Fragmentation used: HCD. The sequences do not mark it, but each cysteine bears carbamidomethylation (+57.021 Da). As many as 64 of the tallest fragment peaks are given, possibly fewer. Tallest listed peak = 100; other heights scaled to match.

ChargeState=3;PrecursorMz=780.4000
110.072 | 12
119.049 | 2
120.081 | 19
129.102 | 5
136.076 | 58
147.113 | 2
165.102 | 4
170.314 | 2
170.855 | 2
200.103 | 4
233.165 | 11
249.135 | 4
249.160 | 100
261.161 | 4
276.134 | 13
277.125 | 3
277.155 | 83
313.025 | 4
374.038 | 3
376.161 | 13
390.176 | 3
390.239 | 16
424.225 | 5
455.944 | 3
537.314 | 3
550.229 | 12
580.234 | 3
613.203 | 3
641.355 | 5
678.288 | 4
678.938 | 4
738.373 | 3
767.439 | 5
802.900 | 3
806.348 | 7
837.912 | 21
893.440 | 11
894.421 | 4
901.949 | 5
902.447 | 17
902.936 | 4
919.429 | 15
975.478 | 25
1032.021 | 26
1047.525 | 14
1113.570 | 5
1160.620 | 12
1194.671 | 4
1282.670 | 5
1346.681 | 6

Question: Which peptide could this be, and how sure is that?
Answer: LYLFQAQEWLKLQQSSHGY
How sure: 0.99

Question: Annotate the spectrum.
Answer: 110.07 (Imm-H) | 120.08 (Imm-F) | 136.08 (Imm-Y) | 200.10 (internal QA) | 233.17 (internal LF-CO) | 249.16 (a2) | 261.16 (internal LF) | 276.13 (internal FQ) | 277.16 (b2) | 376.16 (y3) | 390.24 (b3) | 424.23 (internal YLF) | 537.31 (b4) | 550.23 (y5) | 678.29 (y6) | 738.37 (y12^2) | 767.44 (b12^2) | 806.35 (y7) | 837.91 (y14^2) | 893.44 (y15-NH3^2) | 901.95 (y15^2) | 919.43 (y8) | 975.48 (y16^2) | 1032.02 (y17^2) | 1047.53 (y9) | 1113.57 (y18^2) | 1160.62 (y10) | 1346.68 (y11)

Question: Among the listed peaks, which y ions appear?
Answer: y3, y5, y6, y7, y8, y9, y10, y11, y12, y14, y15, y16, y17 and y18.